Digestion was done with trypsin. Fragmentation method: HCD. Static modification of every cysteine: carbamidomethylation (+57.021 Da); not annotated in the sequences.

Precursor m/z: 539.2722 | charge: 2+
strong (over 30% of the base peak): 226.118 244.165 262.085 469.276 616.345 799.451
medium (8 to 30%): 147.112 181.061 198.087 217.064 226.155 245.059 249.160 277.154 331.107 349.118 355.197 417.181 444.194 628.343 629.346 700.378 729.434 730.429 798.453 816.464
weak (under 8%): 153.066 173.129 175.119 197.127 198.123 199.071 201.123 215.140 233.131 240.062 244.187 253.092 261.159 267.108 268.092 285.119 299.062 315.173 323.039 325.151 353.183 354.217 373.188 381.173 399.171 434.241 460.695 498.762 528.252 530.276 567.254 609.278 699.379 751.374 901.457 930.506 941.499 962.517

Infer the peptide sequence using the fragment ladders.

The precursor sits at m/z 539.2722 with charge 2+, so the neutral mass is 1076.530 Da.

y ions in order from the C-terminus, measured from water plus a proton (19.018):
y1 147.112: +128.094 = K
y2 244.165: +97.053 = P
y4 469.276: +225.111 = possibly P + Q (order not shown)
y5 616.345: +147.069 = F
y6 729.434: +113.089 = L/I
y7 816.464: +87.030 = S
y8 930.506: +114.042 = N
Spacing between the final y ion and MH+: 147.03 = M(+15.99)

b-ion series, N-terminus onward, starting at 1.007 (a proton):
b2 262.085: +261.078 = possibly C(+57.02) + T, or M(+15.99) + N (order not shown)
b3 349.118: +87.033 = S
b5 609.278: +260.160 = possibly F + L/I (order not shown)

So far the sequence reads M(ox)NSLF{225.111}PK, with masses in place of the unread parts. I and L are not distinguished.

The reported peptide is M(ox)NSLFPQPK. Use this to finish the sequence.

225.111 Da is PQ, whose residues add up to 225.111.
Total: 1076.532 Da calculated, 1076.530 Da from the precursor.

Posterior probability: 0.99
Assigned peaks: {"y1+": 147.112, "SL-CO internal": 173.129, "b2-CH4SO+": 198.087, "PQ-CO internal": 198.123, "SL internal": 201.123, "PQ internal": 226.118, "y2-H2O+": 226.155, "y2+": 244.165, "b2-NH3+": 245.059, "LF internal": 261.159, "b2+": 262.085, "b3-CH4SO+": 285.119, "b3-H2O+": 331.107, "b3+": 349.118, "y3-H2O+": 354.217, "y3-NH3+": 355.197, "FPQ internal": 373.188, "b4-H2O+": 444.194, "y4+": 469.276, "b5+": 609.278, "y5+": 616.345, "y6+": 729.434, "y7-H2O+": 798.453, "y7+": 816.464, "y8+": 930.506}